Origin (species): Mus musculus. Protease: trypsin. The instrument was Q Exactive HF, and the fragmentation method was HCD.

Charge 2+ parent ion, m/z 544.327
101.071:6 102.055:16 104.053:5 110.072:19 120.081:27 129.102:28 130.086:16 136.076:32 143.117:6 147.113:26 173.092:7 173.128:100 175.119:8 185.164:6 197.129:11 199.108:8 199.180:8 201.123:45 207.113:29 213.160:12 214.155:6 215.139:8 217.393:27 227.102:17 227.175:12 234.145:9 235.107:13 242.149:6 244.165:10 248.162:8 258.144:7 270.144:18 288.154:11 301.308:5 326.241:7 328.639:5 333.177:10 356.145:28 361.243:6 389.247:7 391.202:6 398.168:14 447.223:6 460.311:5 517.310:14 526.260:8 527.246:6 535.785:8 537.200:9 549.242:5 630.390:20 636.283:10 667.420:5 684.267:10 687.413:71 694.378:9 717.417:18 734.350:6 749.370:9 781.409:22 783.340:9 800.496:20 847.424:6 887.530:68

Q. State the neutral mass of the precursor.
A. 1086.639 Da, where the mass equals 2 times (m/z − 1.00728).

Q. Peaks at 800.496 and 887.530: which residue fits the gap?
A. The observed gap, 87.034, agrees with the residue mass of serine (S), 87.032.

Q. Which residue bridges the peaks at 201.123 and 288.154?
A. A difference of 87.031 is observed; it matches serine (S), residue mass 87.032.

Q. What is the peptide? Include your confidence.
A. SLSLGLQTLR (0.99)

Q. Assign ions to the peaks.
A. y1+ +R 175.12; y3+ +TL 389.25; y4+ +Q 517.31; y5+ +L 630.39; y6+ +G 687.41; y7+ +L 800.50; y8+ +S 887.53; b2+ +SL 201.12; b3+ +S 288.15; b3-H2O+ 270.14; a2+ 173.13; int SLG 258.14; imm. Q 101.07
Looks chimeric with: SFYPEEVSSM[Oxidation]VLTK, charge 3, m/z 544.93; its peaks: y1+ 147.11; b2+ 235.11; y2+ 248.16; y3+ 361.24; b3+ 398.17; y4+ 460.31; y6+ 694.38; y7+ 781.41